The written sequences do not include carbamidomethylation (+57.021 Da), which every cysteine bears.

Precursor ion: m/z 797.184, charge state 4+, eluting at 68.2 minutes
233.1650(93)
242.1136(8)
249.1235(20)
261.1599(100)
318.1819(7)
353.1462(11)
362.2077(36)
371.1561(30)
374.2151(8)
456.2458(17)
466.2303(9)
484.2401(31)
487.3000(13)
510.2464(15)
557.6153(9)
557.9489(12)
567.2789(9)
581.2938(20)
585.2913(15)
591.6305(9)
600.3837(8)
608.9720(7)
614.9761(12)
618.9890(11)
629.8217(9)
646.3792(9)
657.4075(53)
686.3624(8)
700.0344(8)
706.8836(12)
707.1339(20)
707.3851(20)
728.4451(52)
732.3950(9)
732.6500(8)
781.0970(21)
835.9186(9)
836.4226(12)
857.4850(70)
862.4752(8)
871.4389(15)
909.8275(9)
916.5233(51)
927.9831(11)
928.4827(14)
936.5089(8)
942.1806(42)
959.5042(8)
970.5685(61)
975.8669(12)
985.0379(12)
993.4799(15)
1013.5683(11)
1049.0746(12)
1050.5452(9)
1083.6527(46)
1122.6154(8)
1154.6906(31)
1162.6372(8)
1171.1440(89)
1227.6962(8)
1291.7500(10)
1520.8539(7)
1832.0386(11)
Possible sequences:
1) IFTPGSELPFAGHPTIGTAHALLEAGLIQAR: confident
Modified residues: none; Formula: C146H229N39O41; Calculated mass: 3184.7033 Da; Intensity explained: 78%; Cleavages seen: 20 of 30; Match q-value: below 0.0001; From protein: PhzF family phenazine biosynthesis isomerase (GPY51_20220, A0A6L9JP26); Location: 65-95; Species: Photorhabdus laumondii; Precursor neutral mass: 3184.707 Da; Residues the ladder does not order: I1-F2, G5-E7, G12-H13, P14-I16, G17-A19, Q29-R31
Peak assignments:
233.1650(93) (a2)
242.1136(8) (int. PGS)
249.1235(20) (int. FT)
261.1599(100) (b2)
318.1819(7) (?)
353.1462(11) (?)
362.2077(36) (b3)
371.1561(30) (int. PGSE)
374.2151(8) (y3)
456.2458(17) (?)
466.2303(9) (?)
484.2401(31) (int. PGSEL)
487.3000(13) (y4)
510.2464(15) (int. PFAGH)
557.6153(9) (?)
557.9489(12) (?)
567.2789(9) (?)
581.2938(20) (int. PGSELP)
585.2913(15) (?)
591.6305(9) (?)
600.3837(8) (y5)
608.9720(7) (?)
614.9761(12) (?)
618.9890(11) (?)
629.8217(9) (?)
646.3792(9) (y12++)
657.4075(53) (y6)
686.3624(8) (?)
700.0344(8) (?)
706.8836(12) (y28++++)
707.1339(20) (y28++++ isotope)
707.3851(20) (y28++++ 2nd isotope)
728.4451(52) (y7)
732.3950(9) (?)
732.6500(8) (?)
781.0970(21) (y23+++)
835.9186(9) (?)
836.4226(12) (?)
857.4850(70) (y8)
862.4752(8) (?)
871.4389(15) (?)
909.8275(9) (y27+++)
916.5233(51) (y18++)
927.9831(11) (?)
928.4827(14) (?)
936.5089(8) (?)
942.1806(42) (y28+++)
959.5042(8) (?)
970.5685(61) (y9)
975.8669(12) (y29+++)
985.0379(12) (?)
993.4799(15) (?)
1013.5683(11) (y20++)
1049.0746(12) (y21++)
1050.5452(9) (?)
1083.6527(46) (y10)
1122.6154(8) (y22++)
1154.6906(31) (y11)
1162.6372(8) (y23-NH3++)
1171.1440(89) (y23++)
1227.6962(8) (y24++)
1291.7500(10) (y12)
1520.8539(7) (y15)
1832.0386(11) (y18)

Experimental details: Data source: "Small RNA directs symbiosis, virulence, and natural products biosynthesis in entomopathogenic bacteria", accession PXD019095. Sample: Photorhabdus laumondii. Cleavage enzyme: trypsin. Instrument for these spectra: Q Exactive.